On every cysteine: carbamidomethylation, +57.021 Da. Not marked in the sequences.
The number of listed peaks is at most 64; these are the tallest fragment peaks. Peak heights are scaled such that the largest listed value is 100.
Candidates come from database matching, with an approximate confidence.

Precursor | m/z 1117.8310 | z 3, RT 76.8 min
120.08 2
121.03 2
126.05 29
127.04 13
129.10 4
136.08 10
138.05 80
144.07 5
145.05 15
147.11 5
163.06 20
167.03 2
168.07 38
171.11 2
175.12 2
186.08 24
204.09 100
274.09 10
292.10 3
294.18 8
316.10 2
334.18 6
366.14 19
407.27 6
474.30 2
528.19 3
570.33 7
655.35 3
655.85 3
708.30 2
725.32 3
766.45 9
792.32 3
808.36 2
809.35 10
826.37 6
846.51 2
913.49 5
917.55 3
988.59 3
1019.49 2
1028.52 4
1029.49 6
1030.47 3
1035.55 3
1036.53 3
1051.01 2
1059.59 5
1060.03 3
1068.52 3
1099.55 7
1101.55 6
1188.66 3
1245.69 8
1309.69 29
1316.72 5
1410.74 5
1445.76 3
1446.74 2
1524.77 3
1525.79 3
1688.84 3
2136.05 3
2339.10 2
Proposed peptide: unassigned

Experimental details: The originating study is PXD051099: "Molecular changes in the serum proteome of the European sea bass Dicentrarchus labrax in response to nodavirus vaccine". This sample is of Dicentrarchus labrax origin. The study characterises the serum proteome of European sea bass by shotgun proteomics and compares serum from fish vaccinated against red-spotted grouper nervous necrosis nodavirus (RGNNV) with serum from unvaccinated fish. Experimental condition: material: blood serum. Proteins were cut into peptides with trypsin. Instrument | Orbitrap Exploris 480.